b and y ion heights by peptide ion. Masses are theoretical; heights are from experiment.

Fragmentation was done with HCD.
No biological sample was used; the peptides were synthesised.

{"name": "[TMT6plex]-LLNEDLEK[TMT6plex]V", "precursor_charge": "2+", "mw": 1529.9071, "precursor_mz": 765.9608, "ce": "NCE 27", "ions": [[707.421,1000,"b8^2"],[717.471,880,"y4"],[814.451,820,"b5"],[343.254,630,"b1"],[475.344,450,"y2"],[456.338,430,"b2"],[1188.667,350,"y8"],[1075.583,270,"y7"],[832.498,250,"y5"],[1056.578,240,"b7"],[699.424,220,"b4"],[604.387,130,"y3"],[570.381,120,"b3"],[961.540,100,"y6"],[927.535,90,"b6"]]}

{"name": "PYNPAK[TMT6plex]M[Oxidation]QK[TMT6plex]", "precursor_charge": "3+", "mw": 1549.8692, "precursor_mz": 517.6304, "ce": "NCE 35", "ions": [[588.862,1000,"y6^2"],[645.884,500,"y7^2"],[261.123,350,"b2"],[375.166,300,"b3"],[376.276,150,"y1"],[504.817,150,"y4^2"],[651.370,150,"y3"],[727.416,150,"y8^2"],[504.334,100,"y2"],[540.336,100,"y5^2"]]}

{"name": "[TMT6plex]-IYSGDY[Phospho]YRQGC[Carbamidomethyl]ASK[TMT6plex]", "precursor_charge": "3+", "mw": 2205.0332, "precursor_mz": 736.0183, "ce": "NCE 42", "ions": [[343.254,1000,"b1"],[765.398,710,"b5"],[463.308,490,"y2"],[376.276,450,"y1"],[751.397,450,"y5"],[534.345,370,"y3"],[506.318,350,"b2"],[721.328,230,"y9^2"],[879.456,220,"y6"],[1008.428,180,"b6"],[593.350,160,"b3"],[694.376,160,"y4"],[932.400,120,"y13^2"],[850.869,80,"y12^2"],[599.814,60,"y8^2"],[518.282,50,"y7^2"],[664.300,50,"b8^2"],[807.353,50,"y11^2"],[1171.491,50,"b7"],[915.890,30,"b13^2"]]}

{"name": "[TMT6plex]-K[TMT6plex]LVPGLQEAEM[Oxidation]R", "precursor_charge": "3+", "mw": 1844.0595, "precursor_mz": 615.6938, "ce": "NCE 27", "ions": [[400.294,1000,"b3^2"],[350.760,210,"b2^2"],[1046.494,210,"y9"],[762.464,140,"b10^2"],[662.424,110,"b8^2"],[523.750,100,"y9^2"],[799.581,90,"b3"],[322.154,70,"y2"],[597.902,70,"b7^2"],[533.873,60,"b6^2"],[697.942,60,"b9^2"],[294.218,40,"b1^2"],[477.331,40,"b5^2"],[175.119,30,"y1"],[522.234,30,"y4"],[700.512,30,"b2"],[651.277,20,"y5"],[779.335,20,"y6"],[448.820,10,"b4^2"],[587.428,10,"b1"],[949.441,10,"y8"]]}

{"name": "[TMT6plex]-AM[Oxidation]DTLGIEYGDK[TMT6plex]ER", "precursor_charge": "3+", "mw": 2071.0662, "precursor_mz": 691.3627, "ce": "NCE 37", "ions": [[331.213,1000,"y3^2"],[498.769,839,"y6^2"],[755.409,701,"y11^2"],[175.119,598,"y1"],[704.885,379,"y10^2"],[834.423,345,"b6"],[301.207,287,"b1"],[1295.679,287,"y9"],[996.531,276,"y6"],[1125.574,264,"y7"],[661.419,241,"y3"],[812.923,241,"y12^2"],[563.270,218,"b3"],[833.468,207,"y5"],[648.343,195,"y9^2"],[417.238,103,"y5^2"],[619.833,80,"y8^2"],[777.401,80,"b5"],[1408.763,80,"y10"],[304.162,69,"y2"],[388.727,69,"y4^2"],[949.484,69,"b13^2"],[1076.550,69,"b8"],[1238.658,69,"y8"],[947.507,57,"b7"],[448.243,46,"b2"],[776.446,46,"y4"],[886.440,34,"y13^2"],[1411.661,23,"b11"],[1509.811,23,"y11"]]}

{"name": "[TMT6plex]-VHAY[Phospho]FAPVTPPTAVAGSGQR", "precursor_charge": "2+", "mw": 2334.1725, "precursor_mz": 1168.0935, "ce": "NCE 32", "ions": [[1040.548,1000,"y11"],[1337.717,980,"y14"],[998.470,680,"b6"],[329.239,500,"b1"],[466.298,450,"b2"],[537.335,370,"b3"],[927.433,290,"b5"],[1003.978,270,"y19^2"],[1141.596,250,"y12"],[780.364,230,"b4"],[1555.823,210,"y16"],[1408.754,200,"y15"],[1194.591,180,"b8"],[575.290,170,"y6"],[175.119,140,"y1"],[1295.639,120,"b9"],[504.252,90,"y5"],[943.496,90,"y10"],[360.199,80,"y3"],[1869.890,80,"y18"],[674.358,70,"y7"]]}

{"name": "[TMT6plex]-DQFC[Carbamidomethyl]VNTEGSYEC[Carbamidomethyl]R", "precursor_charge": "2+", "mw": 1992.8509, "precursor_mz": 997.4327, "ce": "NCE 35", "ions": [[345.197,1000,"b1"],[335.150,800,"y2"],[473.256,520,"b2"],[771.309,410,"y6"],[780.355,380,"b4"],[175.119,350,"y1"],[620.324,270,"b3"],[879.423,200,"b5"],[993.466,170,"b6"],[1115.442,160,"y9"],[1374.541,130,"y11"],[1001.399,100,"y8"],[1214.511,100,"y10"],[1223.556,100,"b8"],[1649.668,100,"y13"],[900.352,80,"y7"],[1521.610,80,"y12"],[464.192,70,"y3"],[627.255,60,"y4"],[1094.514,60,"b7"],[714.288,50,"y5"],[1280.578,40,"b9"],[1367.610,40,"b10"],[1659.716,30,"b12"],[1819.746,20,"b13"],[1530.673,10,"b11"]]}

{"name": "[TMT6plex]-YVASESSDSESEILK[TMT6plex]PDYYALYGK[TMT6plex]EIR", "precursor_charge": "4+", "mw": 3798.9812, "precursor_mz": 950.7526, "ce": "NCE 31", "ions": [[1042.544,1000,"b15^2"],[858.962,880,"y12^2"],[752.922,720,"y10^2"],[911.502,680,"y19^3"],[1068.505,660,"b8"],[1171.602,600,"b25^3"],[175.119,580,"y1"],[1148.583,580,"b17^2"],[288.203,560,"y2"],[1094.133,540,"y14^2"],[779.414,420,"b5"],[839.477,400,"y17^3"],[563.339,380,"b3"],[1037.590,380,"y13^2"],[767.452,360,"y15^3"],[393.234,340,"b1"],[492.302,340,"b2"],[1103.569,340,"y25^3"],[1209.297,320,"b26^3"],[1136.592,280,"y26^3"],[1150.675,280,"y15^2"],[1258.712,280,"y17^2"],[866.446,240,"b6"],[650.371,200,"b4"],[729.757,160,"y14^3"],[810.466,160,"y16^3"],[1284.579,160,"b10"],[1500.654,160,"b12"],[1716.916,160,"y12"],[831.525,140,"y5"],[1079.890,140,"y24^3"],[692.063,120,"y13^3"],[953.478,120,"b7"],[1007.866,120,"y22^3"],[1128.588,120,"b24^3"],[882.491,100,"y18^3"]]}

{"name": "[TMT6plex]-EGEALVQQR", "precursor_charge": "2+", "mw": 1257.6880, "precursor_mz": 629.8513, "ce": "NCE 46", "ions": [[616.314,1000,"b4"],[545.277,750,"b3"],[175.119,520,"y1"],[729.398,460,"b5"],[359.213,190,"b1"],[714.426,120,"y6"],[303.178,110,"y2"],[416.234,110,"b2"],[900.490,110,"y8"],[431.236,70,"y3"],[828.466,70,"b6"],[530.305,50,"y4"],[643.389,40,"y5"],[843.468,10,"y7"],[956.525,10,"b7"]]}